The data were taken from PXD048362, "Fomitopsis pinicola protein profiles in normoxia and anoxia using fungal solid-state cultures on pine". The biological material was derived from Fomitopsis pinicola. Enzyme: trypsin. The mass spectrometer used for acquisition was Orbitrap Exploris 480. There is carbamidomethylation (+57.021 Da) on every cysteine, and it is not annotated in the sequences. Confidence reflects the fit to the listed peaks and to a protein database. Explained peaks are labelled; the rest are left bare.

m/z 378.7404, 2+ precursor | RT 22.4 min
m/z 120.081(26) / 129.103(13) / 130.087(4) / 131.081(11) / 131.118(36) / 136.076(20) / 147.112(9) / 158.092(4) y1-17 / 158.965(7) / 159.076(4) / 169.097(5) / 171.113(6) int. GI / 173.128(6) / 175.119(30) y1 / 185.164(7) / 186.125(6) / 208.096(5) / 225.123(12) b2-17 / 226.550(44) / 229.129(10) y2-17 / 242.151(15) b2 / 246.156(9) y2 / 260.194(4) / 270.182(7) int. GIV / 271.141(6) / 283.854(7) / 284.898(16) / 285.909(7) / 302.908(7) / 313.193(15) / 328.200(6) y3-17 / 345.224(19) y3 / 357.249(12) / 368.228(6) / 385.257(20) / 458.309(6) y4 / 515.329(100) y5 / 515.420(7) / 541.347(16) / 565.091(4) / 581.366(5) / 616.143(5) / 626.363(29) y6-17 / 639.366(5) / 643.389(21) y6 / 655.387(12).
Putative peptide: LQGIVAR (99%)
PTMs: none
Molecular formula: C33H61N11O9
Calculated monoisotopic mass: 755.4654 Da
Precursor mass error: +1.2 ppm
Matched intensity: 43%
Bonds covered: 6 of 6
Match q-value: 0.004
Precursor neutral mass: 755.466 Da